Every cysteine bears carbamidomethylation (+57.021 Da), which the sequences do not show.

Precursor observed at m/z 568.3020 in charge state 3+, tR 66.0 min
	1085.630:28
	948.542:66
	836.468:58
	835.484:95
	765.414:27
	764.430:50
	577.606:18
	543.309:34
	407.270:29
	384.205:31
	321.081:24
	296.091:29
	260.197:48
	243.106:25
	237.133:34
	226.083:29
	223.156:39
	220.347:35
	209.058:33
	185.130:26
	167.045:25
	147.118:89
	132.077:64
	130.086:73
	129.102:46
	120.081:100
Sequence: NQEFVHIATQQFIK
Chance of being right: 0.90
Alternative assignments: -
Molecular formula: C78H119N21O22
Error: +0.2 ppm
Explained intensity: 54%
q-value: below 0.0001
Assignments:
* 260.197 = y2 +IK
* 407.270 = y3 +F
* 764.430 = y6 +TQQ
* 948.542 = y8 +IA
* 1085.630 = y9 +H
* 543.309 = y9^2+
* 243.106 = b2 +NQ
* 129.102 = y1-H2O
* 130.086 = y1-NH3
* 226.083 = b2-NH3
* 185.130 = int IA
* 237.133 = int VH
* 384.205 = int FVH
* 120.081 = immonium F

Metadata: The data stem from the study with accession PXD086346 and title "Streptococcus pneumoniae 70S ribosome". Organism of origin: Streptococcus pneumoniae TIGR4. Sample conditions: strain: TIGR4; material: purified 70S ribosome; genotype: wild type; extract: in-gel trypsin digest, three gel slices. Enzyme used for proteolysis: trypsin. MS used: Q Exactive HF.